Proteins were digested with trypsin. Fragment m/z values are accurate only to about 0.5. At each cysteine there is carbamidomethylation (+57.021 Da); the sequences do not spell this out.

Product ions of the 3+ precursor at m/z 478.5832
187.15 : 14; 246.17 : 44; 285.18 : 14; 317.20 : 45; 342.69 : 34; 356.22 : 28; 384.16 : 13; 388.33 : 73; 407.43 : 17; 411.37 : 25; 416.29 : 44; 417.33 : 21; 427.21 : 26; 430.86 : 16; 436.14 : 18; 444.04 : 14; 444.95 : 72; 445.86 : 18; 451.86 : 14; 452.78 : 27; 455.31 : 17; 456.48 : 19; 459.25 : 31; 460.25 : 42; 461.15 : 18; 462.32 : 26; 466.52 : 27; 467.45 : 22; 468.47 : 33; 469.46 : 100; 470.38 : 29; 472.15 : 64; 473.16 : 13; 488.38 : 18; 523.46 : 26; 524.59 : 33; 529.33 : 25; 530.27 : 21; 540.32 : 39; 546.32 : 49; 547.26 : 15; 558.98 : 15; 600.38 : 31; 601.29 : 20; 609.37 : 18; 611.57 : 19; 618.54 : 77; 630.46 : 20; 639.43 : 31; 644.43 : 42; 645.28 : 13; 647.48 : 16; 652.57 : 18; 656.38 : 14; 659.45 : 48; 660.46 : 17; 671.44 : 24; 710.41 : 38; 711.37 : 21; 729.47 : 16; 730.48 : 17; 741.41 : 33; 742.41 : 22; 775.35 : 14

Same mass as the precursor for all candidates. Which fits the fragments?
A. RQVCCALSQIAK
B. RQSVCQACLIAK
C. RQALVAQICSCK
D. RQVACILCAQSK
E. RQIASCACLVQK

RQVCCALSQIAK, candidate A. How many b and y ions does each candidate match? 13 for A, 4 for B, 6 for C, 6 for D and 7 for E.

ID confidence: 99%
What each peak is: 285.18: b2, 356.22: a3, 384.16: b3, 388.33: b6++, 444.95: b7++, 459.25: y4, 488.38: b8++, 529.33: y5-NH3, 546.32: y5, 547.26: y5 isotope, 639.43: y11++, 644.43: b11++, 659.45: y6, 660.46: y6 isotope, 730.48: y7, 775.35: b6